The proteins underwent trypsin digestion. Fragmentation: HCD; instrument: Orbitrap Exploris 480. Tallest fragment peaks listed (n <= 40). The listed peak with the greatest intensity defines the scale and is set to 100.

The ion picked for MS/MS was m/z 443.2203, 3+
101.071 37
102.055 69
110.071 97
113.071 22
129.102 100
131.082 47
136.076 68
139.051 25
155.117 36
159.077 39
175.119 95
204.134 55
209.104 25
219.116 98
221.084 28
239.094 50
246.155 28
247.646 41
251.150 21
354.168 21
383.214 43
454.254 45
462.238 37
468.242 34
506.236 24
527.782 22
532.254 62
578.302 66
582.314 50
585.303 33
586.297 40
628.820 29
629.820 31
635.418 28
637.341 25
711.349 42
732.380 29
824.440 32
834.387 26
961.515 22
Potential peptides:
#1 M[Oxidation]VEQLEQAHAR | 99%
PTMs: oxidation on M1
Bonds covered: 7 of 10
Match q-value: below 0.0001
Precursor neutral mass: 1326.639 Da
Residues the ladder does not order: M1-Q4
Peak labels: {"101.07": "Imm-Q", "102.06": "Imm-E", "110.07": "Imm-H", "175.12": "y1", "219.12": "a2", "246.16": "y2", "383.21": "y3", "454.25": "y4", "468.24": "y8-NH3 2+", "582.31": "y5", "711.35": "y6", "824.44": "y7"}